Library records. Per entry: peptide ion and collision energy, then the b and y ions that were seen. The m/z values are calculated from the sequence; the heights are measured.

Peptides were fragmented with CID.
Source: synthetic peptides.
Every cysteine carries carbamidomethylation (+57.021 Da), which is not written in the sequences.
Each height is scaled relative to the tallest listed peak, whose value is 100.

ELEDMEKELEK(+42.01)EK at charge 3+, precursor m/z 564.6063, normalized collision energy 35
243.134;3 b2
276.155;9 y2
288.155;6 y4(2+)
344.697;31 y5(2+)
372.177;1 b3
409.219;7 y6(2+)
438.194;2 b7(2+)
446.261;42 y3
473.266;30 y7(2+)
487.203;1 b4
502.716;2 b8(2+)
537.787;58 y8(2+)
559.258;1 b9(2+)
575.304;100 y4
603.308;30 y9(2+)
660.821;72 y10(2+)
688.388;37 y5
708.832;11 b11(2+)
725.343;40 y11(2+)
747.287;1 b6
773.353;2 b12(2+)
781.885;4 y12(2+)
817.430;9 y6

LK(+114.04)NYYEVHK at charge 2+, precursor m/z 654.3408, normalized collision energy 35
284.172;11 y2
356.229;19 b2
383.240;11 y3
470.272;14 b3
512.283;18 y4
512.759;3 b7(2+)
581.288;23 b8(2+)
597.799;47 y8(2+)
633.336;11 b4
675.346;22 y5
796.399;9 b5
838.409;23 y6
925.441;11 b6
952.452;100 y7
1024.510;25 b7
1161.569;14 b8

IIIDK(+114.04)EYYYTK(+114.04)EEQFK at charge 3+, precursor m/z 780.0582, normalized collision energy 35
227.175;5 b2
294.181;3 y2
340.259;2 b3
422.240;3 y3
455.286;4 b4
461.735;3 y6(2+)
512.259;10 y7(2+)
551.282;7 y4
593.791;23 y8(2+)
658.332;2 b9(2+)
675.322;12 y9(2+)
680.325;15 y5
697.424;3 b5
708.856;1 b10(2+)
756.854;11 y10(2+)
821.375;6 y11(2+)
826.467;3 b6
829.925;2 b11(2+)
894.446;2 b12(2+)
922.463;11 y6
942.444;25 y12(2+)
958.967;3 b13(2+)
989.530;6 b7
999.958;74 y13(2+)
1022.997;3 b14(2+)
1023.511;15 y7
1056.500;100 y14(2+)
1096.531;4 b15(2+)
1113.042;16 y15(2+)
1152.594;10 b8
1186.574;7 y8
1315.657;3 b9
1349.637;3 y9
1416.705;1 b10
1512.701;1 y10